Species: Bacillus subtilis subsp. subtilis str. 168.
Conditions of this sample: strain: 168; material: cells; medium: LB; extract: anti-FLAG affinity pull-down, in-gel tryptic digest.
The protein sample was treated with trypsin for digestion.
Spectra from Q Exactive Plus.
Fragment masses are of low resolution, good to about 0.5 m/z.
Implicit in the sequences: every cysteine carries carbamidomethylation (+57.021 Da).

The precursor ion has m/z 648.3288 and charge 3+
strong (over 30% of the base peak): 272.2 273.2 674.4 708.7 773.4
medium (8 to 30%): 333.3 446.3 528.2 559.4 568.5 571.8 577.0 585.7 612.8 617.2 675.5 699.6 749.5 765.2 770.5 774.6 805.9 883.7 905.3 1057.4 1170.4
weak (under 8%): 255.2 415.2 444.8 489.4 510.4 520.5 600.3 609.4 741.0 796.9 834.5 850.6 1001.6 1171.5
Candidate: GQTQINGNEDIVDLLGEK
Estimated confidence: firm, 99%
Elemental formula: C81H135N23O32
Error: +0.1 ppm
Explained intensity: 57%
From protein: Methyl-accepting chemotaxis protein TlpC (tlpC, P39209)
Taxon: Bacillus subtilis
Stretches of unproven order: G1-Q4, N6-E9, E17-K18
Annotation:
ion	m/z
y3	333.3
b4	415.2
y4	446.3
b5-H2O	510.4
b5	528.2
y5	559.4
b11-H2O^2	577.0
b11^2	585.7
y6	674.4
y6 isotope	675.5
y13-H2O^2 or b7	699.6
y13^2	708.7
b14^2	749.5
y14^2	765.2
y7	773.4
y7 isotope	774.6
b15-H2O^2	796.9
b15^2	805.9
b16^2	834.5
y9	1001.6
b10	1057.4
b11	1170.4
b11 isotope	1171.5